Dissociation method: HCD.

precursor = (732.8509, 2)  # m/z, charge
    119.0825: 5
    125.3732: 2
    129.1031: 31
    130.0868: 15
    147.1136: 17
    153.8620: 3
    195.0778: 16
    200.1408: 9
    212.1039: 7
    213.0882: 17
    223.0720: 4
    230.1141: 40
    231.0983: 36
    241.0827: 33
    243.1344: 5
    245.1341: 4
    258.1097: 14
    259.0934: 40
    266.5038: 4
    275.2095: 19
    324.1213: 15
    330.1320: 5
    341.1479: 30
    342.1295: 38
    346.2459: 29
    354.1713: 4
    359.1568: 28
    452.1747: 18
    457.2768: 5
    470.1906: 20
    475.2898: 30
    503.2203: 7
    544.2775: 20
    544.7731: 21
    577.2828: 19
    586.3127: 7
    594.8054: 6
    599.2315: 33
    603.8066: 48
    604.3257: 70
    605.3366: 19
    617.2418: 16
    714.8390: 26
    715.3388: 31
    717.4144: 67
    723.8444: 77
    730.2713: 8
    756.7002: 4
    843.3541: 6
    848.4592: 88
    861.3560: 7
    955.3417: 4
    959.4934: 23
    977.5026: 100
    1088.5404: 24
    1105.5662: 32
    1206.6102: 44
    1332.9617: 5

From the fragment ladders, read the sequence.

Precursor m/z 732.8509, charge 2+, neutral mass 1463.687 Da.

y-ion ladder, read starting at the C-terminus, from H2O plus a proton (19.018):
y1 147.1136: +128.0958 = K
y2 275.2095: +128.0959 = K
y3 346.2459: +71.0364 = A
y4 475.2898: +129.0439 = E
y5 604.3257: +129.0359 = E
y6 717.4144: +113.0887 = L/I
y7 848.4592: +131.0448 = M
y8 977.5026: +129.0434 = E
y9 1105.5662: +128.0636 = Q
y10 1206.6102: +101.0440 = T
How far from the last y ion to MH+? 258.08 = a gap consistent with E + E

The b ladder begins at 1.007 (a proton) and is read from the N-terminus:
b2 259.0934: +258.0861 = a gap consistent with E + E
b? 617.2418: +358.1484 = unidentified residues

Result: [258.0861 Da]TQEMLEEAKK, incomplete where a mass is shown. I and L are not distinguished.

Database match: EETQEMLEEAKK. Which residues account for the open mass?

258.0861 Da is EE, whose residues add up to 258.085.
Whole peptide: calculated 1463.681 Da, measured 1463.687.

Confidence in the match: very high, 99%
Peak identities:
129.1031: y1-H2O
130.0868: y1-NH3
147.1136: y1
200.1408: internal AK
212.1039: internal TQ-H2O
230.1141: internal TQ
231.0983: a2
241.0827: b2-H2O
243.1344: internal LE
245.1341: internal ML
258.1097: internal QE
259.0934: b2
275.2095: y2
330.1320: internal EEA
341.1479: internal ETQ-H2O
342.1295: b3-H2O
346.2459: y3
359.1568: internal ETQ
457.2768: y4-H2O
470.1906: b4-H2O
475.2898: y4
503.2203: internal EMLE
544.2775: y9-H2O++
544.7731: y9-NH3++
594.8054: y10-H2O++
599.2315: b5-H2O
603.8066: y10++
604.3257: y5
617.2418: b5
717.4144: y6
723.8444: prec-H2O++
730.2713: b6-H2O
843.3541: b7-H2O
848.4592: y7
959.4934: y8-H2O
977.5026: y8
1088.5404: y9-NH3
1105.5662: y9
1206.6102: y10